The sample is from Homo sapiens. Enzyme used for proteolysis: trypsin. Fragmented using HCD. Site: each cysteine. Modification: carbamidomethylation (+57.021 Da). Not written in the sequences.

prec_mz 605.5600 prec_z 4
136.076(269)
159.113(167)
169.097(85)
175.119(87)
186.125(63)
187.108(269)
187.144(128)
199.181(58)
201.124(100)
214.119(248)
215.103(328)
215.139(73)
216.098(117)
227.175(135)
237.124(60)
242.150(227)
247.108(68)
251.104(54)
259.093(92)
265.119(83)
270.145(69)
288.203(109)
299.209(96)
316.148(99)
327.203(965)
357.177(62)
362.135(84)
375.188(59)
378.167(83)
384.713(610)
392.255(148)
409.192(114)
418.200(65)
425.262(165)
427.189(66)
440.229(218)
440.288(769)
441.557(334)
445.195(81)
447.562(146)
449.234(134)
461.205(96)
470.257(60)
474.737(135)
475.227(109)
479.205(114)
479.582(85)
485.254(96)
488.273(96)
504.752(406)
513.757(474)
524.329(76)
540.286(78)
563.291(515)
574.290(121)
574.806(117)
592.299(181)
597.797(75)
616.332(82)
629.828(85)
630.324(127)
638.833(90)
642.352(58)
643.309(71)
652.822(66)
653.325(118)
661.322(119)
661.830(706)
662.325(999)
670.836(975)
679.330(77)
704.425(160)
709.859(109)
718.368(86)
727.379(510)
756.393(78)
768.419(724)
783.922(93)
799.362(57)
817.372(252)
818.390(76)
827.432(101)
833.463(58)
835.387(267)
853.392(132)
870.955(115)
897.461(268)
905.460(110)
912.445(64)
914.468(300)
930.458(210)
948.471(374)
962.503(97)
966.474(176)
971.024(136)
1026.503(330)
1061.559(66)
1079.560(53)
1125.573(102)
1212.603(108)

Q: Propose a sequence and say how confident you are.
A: VDYTLSSSLLQSVEEPM(ox)VHLR, probability 99%

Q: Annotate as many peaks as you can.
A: y1 at 175.119 | y2 at 288.203 | y3 at 425.262 | y4 at 524.329 | y6 at 768.419 | y6^2 at 384.713 | y7 at 897.461 | y7^2 at 449.234 | y8 at 1026.503 | y8^2 at 513.757 | y9 at 1125.573 | y9^2 at 563.291 | y10 at 1212.603 | y11^2 at 670.836 | y11^3 at 447.562 | y12^2 at 727.379 | y12^3 at 485.254 | y13^2 at 783.922 | y14^2 at 827.432 | y15^2 at 870.955 | y16^2 at 914.468 | b2 at 215.103 | b3 at 378.167 | b5 at 592.299 | b6 at 679.330 | b8 at 853.392 | b9 at 966.474 | b10 at 1079.560 | y6-CH4SO at 704.425 | y7-CH4SO at 833.463 | y7-H2O^2 at 440.229 | y8-H2O^2 at 504.752 | y10-H2O^2 at 597.797 | y11-CH4SO^2 at 638.833 | y11-H2O^2 at 661.830 | y11-NH3^2 at 662.325 | y12-H2O^2 at 718.368 | y16-H2O^2 at 905.460 | y17-NH3^2 at 962.503 | b4-H2O at 461.205 | b5-H2O at 574.290 | b6-H2O at 661.322 | b8-H2O at 835.387 | b9-H2O at 948.471 | b10-H2O at 1061.559 | a2 at 187.108 | internal TL-CO at 187.144 | internal LL-CO at 199.181 | internal LS at 201.124 | internal TL at 215.139 | internal QS at 216.098 | internal LL at 227.175 | internal YT-CO at 237.124 | internal LQ at 242.150 | internal YT-H2O at 247.108 | internal EE at 259.093 | internal YT at 265.119 | internal SVE at 316.148 | internal LSSS at 375.188 | internal SVEE at 445.195 | imm(Y) at 136.076

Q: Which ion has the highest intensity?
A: The ion at m/z 662.325 is y11-NH3^2, corresponding to the last 11 residues (QSVEEPMVHLR), charge 2+ after loss of ammonia.

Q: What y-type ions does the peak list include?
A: y1, y2, y3, y4, y6, y7, y8, y9, y10, y11, y12, y13, y14, y15 and y16.